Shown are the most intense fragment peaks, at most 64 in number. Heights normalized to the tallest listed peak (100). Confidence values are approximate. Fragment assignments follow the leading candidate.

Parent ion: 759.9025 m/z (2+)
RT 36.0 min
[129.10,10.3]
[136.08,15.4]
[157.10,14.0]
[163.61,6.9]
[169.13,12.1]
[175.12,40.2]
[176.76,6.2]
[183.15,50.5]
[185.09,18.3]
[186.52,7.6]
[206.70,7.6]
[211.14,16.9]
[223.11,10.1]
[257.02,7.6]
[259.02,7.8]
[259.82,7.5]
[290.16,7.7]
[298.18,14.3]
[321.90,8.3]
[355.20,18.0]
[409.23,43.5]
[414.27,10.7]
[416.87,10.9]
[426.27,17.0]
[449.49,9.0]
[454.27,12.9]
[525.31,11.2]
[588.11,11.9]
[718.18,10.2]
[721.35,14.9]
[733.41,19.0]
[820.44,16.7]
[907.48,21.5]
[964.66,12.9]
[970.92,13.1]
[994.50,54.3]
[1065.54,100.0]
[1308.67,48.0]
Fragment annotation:
175.12: y1
409.23: y3
733.41: y6
820.44: y7
907.48: y8
994.50: y9
1065.54: y10
1308.67: y13
211.14: b2
298.18: b3
355.20: b4
454.27: b5
525.31: b6
183.15: a2
426.27: a5
129.10: GV-CO internal
157.10: GV internal
185.09: SP internal
Sequences that fit:
1. PLSGVASSSPNLPHR, probability 0.99
Molecular formula: C65H107N21O21
Calculated monoisotopic mass: 1517.7950 Da
Precursor mass error: -3.0 ppm
From protein: Phosphatidylinositol polyphosphate 5-phosphatase type IV (INPP5E, Q9NRR6)
Organism: Homo sapiens

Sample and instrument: The origin of the sample is Homo sapiens. The fragments were produced by HCD.